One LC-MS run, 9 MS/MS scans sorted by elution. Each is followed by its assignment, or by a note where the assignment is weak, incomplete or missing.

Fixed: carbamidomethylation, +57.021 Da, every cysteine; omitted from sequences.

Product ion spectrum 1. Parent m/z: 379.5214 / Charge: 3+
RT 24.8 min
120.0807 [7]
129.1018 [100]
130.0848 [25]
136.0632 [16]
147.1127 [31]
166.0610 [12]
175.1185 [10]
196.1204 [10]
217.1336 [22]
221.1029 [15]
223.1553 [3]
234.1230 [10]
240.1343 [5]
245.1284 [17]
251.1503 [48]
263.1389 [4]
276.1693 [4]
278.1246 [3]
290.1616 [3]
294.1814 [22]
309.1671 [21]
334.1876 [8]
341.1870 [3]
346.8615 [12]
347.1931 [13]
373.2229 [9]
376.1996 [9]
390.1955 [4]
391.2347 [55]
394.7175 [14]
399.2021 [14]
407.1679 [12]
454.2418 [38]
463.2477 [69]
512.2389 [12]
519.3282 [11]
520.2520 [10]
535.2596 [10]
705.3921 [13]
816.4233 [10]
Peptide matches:
1. LHT[+79.9663]GEKPFK (65%)
2. IHT[+79.9663]GEKPFK (35%)
The sequence fits with Ile and with Leu.
Neutral mass: 1135.542 Da
Annotation (top candidate): 147.1127 is y1, 294.1814 is y2, 391.2347 is y3, 196.1204 is y3²⁺, 519.3282 is y4, 705.3921 is y6, 512.2389 is y8²⁺, 251.1503 is b2, 129.1018 is y1-H2O, 130.0848 is y1-NH3, 276.1693 is y2-H2O, 373.2229 is y3-H2O, 394.7175 is y7-H3PO4²⁺, 463.2477 is y8-H3PO4²⁺, 334.1876 is b3-H3PO4, 520.2520 is b5-H3PO4, 223.1553 is a2, 346.8615 is p-H3PO4³⁺, 217.1336 is int PF-CO, 245.1284 is int PF, 120.0807 is immonium F, 347.1931 is p-H3PO4³⁺+i

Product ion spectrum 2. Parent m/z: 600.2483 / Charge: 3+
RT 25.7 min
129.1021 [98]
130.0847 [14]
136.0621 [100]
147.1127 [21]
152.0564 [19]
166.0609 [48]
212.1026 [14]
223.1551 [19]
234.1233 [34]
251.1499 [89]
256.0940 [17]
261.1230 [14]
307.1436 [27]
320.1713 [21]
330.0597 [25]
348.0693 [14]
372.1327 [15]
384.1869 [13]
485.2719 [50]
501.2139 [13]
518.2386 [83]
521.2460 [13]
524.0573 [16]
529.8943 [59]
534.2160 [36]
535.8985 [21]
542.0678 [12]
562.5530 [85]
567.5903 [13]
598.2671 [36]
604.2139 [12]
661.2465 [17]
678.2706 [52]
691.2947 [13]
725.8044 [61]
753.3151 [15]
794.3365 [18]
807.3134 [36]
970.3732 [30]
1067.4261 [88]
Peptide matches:
1. IHS[+79.9663]GEKPYECPNCK (99%)
Mass error: +0.8 ppm | Neutral mass: 1797.723 Da | Order not fixed by the main ion series: G4-E5, P11-N12
Annotation: 147.1127 is y1, 307.1436 is y2, 518.2386 is y4, 678.2706 is y5, 807.3134 is y6, 970.3732 is y7, 1067.4261 is y8, 534.2160 is y8²⁺, 598.2671 is y9²⁺, 691.2947 is y11²⁺, 562.5530 is y13³⁺, 251.1499 is b2, 604.2139 is b5, 129.1021 is y1-H2O, 130.0847 is y1-NH3, 501.2139 is y4-NH3, 661.2465 is y5-NH3, 725.8044 is y12-H3PO4²⁺, 794.3365 is y13-H3PO4²⁺, 320.1713 is b3-H3PO4, 223.1551 is a2, 567.5903 is p-H3PO4³⁺, 212.1026 is int PN, 261.1230 is int PY, 372.1327 is int CPN

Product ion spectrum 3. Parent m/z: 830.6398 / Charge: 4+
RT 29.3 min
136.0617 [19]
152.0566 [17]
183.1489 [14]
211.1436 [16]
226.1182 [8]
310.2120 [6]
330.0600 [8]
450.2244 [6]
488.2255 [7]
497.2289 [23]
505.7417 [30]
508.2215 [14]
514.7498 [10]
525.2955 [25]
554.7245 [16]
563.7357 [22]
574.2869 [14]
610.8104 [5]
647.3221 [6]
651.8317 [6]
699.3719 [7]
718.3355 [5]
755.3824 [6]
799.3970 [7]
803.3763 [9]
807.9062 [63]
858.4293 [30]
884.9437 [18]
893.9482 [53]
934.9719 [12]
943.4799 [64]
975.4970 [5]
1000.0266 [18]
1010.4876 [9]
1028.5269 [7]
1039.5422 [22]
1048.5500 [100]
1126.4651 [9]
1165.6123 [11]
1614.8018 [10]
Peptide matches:
1. GSAS[+79.9663]PHKSS[+79.9663]PQPLVATPSQHHQQQQQQIK (60%)
2. GSAS[+79.9663]PHKS[+79.9663]SPQPLVATPSQHHQQQQQQIK (10%)
3. GS[+79.9663]ASPHKSS[+79.9663]PQPLVATPSQHHQQQQQQIK (10%)
4. none of these (20%)
Localization is not certain.
Neutral mass: 3318.530 Da
Annotation (top candidate): 1165.6123 is y9, 651.8317 is y10²⁺, 1614.8018 is y13, 807.9062 is y13²⁺, 858.4293 is y14²⁺, 893.9482 is y15²⁺, 943.4799 is y16²⁺, 1000.0266 is y17²⁺, 1048.5500 is y18²⁺, 699.3719 is y18³⁺, 799.3970 is y13-NH3²⁺, 884.9437 is y15-H2O²⁺, 934.9719 is y16-NH3²⁺, 1039.5422 is y18-H2O²⁺, 647.3221 is b7-H3PO4, 1126.4651 is b11-H3PO4, 563.7357 is b11-H3PO4²⁺, 718.3355 is b14-H3PO4²⁺, 183.1489 is int PL-CO, 211.1436 is int PL, 226.1182 is int PQ, 310.2120 is int PLV

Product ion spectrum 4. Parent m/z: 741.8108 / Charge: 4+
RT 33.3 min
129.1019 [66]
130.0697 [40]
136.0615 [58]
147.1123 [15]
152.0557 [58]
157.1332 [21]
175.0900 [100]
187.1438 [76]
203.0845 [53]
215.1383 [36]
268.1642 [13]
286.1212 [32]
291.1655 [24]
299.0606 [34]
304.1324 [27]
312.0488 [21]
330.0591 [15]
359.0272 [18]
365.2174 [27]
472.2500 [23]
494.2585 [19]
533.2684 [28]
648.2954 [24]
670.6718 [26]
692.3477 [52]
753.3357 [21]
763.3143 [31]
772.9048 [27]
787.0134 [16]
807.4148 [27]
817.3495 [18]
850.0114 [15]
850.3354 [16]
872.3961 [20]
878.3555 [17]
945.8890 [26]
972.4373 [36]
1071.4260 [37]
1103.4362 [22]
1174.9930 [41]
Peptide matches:
1. MATLTSGGEKPNKDLES[+79.9663]CSDDDNQGSK (55%)
2. MATLTSGGEKPNKDLESCS[+79.9663]DDDNQGSK (30%)
3. none of these (15%)
Localization is not certain.
Neutral mass: 2963.214 Da
Annotation (top candidate): 147.1123 is y1, 291.1655 is y3, 533.2684 is y5, 648.2954 is y6, 763.3143 is y7, 878.3555 is y8, 850.0114 is y23³⁺, 203.0845 is b2, 304.1324 is b3, 129.1019 is y1-H2O, 945.8890 is y17-H3PO4²⁺, 1174.9930 is y22-H3PO4²⁺, 286.1212 is b3-H2O, 175.0900 is a2

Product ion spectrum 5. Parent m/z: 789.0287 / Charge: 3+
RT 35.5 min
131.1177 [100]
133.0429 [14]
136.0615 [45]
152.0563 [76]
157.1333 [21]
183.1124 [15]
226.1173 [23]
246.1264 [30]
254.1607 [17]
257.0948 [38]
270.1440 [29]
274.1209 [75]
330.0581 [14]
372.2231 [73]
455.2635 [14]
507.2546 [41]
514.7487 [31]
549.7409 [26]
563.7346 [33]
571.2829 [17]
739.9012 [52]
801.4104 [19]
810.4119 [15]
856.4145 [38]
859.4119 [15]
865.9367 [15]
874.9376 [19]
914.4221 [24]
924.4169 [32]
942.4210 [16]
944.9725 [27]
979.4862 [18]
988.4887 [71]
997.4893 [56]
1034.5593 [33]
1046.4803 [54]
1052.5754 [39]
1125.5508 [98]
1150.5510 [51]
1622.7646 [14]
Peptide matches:
1. LCSSAETLESHPDIGKST[+79.9663]PQK (80%)
2. LCSSAETLESHPDIGKS[+79.9663]TPQK (10%)
Localization is not certain.
Neutral mass: 2364.064 Da
Annotation (top candidate): 372.2231 is y3, 1150.5510 is y10, 859.4119 is y15²⁺, 1046.4803 is y19²⁺, 274.1209 is b2, 455.2635 is y4-H3PO4, 1052.5754 is y10-H3PO4, 874.9376 is y16-H3PO4²⁺, 997.4893 is y19-H3PO4²⁺, 246.1264 is a2, 133.0429 is immonium C(cam)

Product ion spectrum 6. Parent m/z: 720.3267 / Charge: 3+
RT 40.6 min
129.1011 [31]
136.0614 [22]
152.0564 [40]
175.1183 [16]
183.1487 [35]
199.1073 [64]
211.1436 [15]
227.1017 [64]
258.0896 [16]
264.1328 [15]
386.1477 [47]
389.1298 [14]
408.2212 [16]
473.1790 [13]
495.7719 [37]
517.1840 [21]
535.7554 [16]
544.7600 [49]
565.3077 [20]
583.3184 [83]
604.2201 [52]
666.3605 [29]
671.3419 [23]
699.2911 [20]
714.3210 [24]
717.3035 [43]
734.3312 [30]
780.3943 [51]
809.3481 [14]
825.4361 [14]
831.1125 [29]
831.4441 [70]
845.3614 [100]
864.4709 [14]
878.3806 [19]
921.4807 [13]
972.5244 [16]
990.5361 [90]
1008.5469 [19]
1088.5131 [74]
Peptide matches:
1. MPCQSLQPEPINT[+79.9663]PTHTK (85%)
2. MPCQSLQPEPINTPT[+79.9663]HTK (5%)
Localization is not certain.
Mass error: -0.3 ppm | Neutral mass: 2157.958 Da | Order not fixed by the main ion series: M1-C3, P8-E9, P10-I11, N12-T13, P14-K18
Annotation (top candidate): 583.3184 is y5, 878.3806 is y7, 1088.5131 is y9, 544.7600 is y9²⁺, 389.1298 is b3, 517.1840 is b4, 604.2201 is b5, 717.3035 is b6, 845.3614 is b7, 129.1011 is y1-H2O, 565.3077 is y5-H2O, 666.3605 is y6-H3PO4, 780.3943 is y7-H3PO4, 990.5361 is y9-H3PO4, 495.7719 is y9-H3PO4²⁺, 535.7554 is y9-H2O²⁺, 699.2911 is b6-H2O, 714.3210 is p-H2O³⁺, 183.1487 is int PI-CO, 199.1073 is int PT, 211.1436 is int PI, 227.1017 is int PE, 258.0896 is int PC, 386.1477 is int PCQ, 473.1790 is int PCQS

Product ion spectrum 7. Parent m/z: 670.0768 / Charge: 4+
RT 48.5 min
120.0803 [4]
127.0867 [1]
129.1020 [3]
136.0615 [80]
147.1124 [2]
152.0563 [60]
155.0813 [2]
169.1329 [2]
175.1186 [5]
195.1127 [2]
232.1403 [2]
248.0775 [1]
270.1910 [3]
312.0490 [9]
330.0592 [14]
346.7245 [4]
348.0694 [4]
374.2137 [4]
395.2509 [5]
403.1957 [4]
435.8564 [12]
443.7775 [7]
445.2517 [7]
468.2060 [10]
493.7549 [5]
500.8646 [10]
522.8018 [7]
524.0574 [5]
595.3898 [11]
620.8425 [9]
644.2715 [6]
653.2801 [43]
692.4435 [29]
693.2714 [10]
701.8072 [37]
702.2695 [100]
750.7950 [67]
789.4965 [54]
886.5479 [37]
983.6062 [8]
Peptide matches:
1. RLS[+79.9663]SSES[+79.9663]PQRDPPPPPPPPPLLR (40%)
2. RLSS[+79.9663]SES[+79.9663]PQRDPPPPPPPPPLLR (25%)
3. RLSSS[+79.9663]ES[+79.9663]PQRDPPPPPPPPPLLR (15%)
4. none of these (20%)
Localization is not certain.
Neutral mass: 2676.278 Da
Annotation (top candidate): 175.1186 is y1, 595.3898 is y5, 692.4435 is y6, 346.7245 is y6²⁺, 789.4965 is y7, 395.2509 is y7²⁺, 886.5479 is y8, 443.7775 is y8²⁺, 983.6062 is y9, 270.1910 is b2, 702.2695 is b11²⁺, 750.7950 is b12²⁺, 500.8646 is b12³⁺, 127.0867 is b2-NH3²⁺, 653.2801 is b11-H3PO4²⁺, 701.8072 is b12-H3PO4²⁺, 195.1127 is int PP

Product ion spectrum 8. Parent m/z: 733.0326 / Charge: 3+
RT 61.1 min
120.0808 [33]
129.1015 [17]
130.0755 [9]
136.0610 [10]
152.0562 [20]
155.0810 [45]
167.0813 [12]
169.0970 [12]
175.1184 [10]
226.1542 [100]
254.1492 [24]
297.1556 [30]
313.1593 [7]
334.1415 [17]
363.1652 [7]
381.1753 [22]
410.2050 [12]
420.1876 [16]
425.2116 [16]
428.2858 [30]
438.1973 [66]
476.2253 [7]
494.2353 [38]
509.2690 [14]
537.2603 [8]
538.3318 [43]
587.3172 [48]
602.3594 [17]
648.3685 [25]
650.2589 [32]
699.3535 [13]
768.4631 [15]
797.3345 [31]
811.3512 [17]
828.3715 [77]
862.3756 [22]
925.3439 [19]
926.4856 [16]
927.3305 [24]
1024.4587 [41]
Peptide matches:
1. RSS[+79.9663]PAAFINPPIGTVT[+79.9663]PALK (50%)
2. RSS[+79.9663]PAAFINPPIGT[+79.9663]VTPALK (20%)
3. RS[+79.9663]SPAAFINPPIGTVT[+79.9663]PALK (10%)
4. none of these (20%)
Localization is not certain.
Neutral mass: 2196.076 Da
Annotation (top candidate): 428.2858 is y4, 587.3172 is y11²⁺, 650.2589 is b6, 797.3345 is b7, 1024.4587 is b9, 129.1015 is y1-H2O, 768.4631 is y8-H3PO4, 425.2116 is y8-NH3²⁺, 538.3318 is y11-H3PO4²⁺, 313.1593 is b3-H3PO4, 699.3535 is b7-H3PO4, 926.4856 is b9-H3PO4, 120.0808 is immonium F

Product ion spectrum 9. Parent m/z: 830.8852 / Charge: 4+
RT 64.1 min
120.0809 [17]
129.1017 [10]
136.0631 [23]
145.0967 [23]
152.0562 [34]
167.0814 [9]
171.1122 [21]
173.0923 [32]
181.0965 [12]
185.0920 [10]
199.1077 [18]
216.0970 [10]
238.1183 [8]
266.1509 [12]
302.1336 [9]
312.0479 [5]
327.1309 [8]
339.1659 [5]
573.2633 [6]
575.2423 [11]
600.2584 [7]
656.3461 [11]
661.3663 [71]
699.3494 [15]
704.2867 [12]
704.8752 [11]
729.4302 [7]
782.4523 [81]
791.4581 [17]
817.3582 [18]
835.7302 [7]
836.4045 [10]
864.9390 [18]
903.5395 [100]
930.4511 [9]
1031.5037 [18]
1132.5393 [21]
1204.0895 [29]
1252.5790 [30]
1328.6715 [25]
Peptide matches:
1. TAESQTPTPSATSFFSGKS[+79.9663]PVTTLLECMHK (85%)
2. none of these (15%)
Mass error: -0.8 ppm | Neutral mass: 3319.512 Da | Order not fixed by the main ion series: T1-A2, S4-T8, P9-S19, P20-V21, C27-K30
Annotation: 575.2423 is y4, 704.2867 is y5, 817.3582 is y6, 930.4511 is y7, 1031.5037 is y8, 1132.5393 is y9, 1328.6715 is y11, 835.7302 is y22³⁺, 173.0923 is b2, 302.1336 is b3, 1252.5790 is b24²⁺, 129.1017 is y1-H2O, 699.3494 is y12-H3PO4²⁺, 1204.0895 is y22-H3PO4²⁺, 600.2584 is b6-H2O, 145.0967 is a2, 120.0809 is immonium F

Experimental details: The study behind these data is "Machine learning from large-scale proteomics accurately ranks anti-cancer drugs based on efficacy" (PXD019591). The biological source of the sample is Homo sapiens. Protein digestion was performed with trypsin. Source instrument: Q Exactive Plus.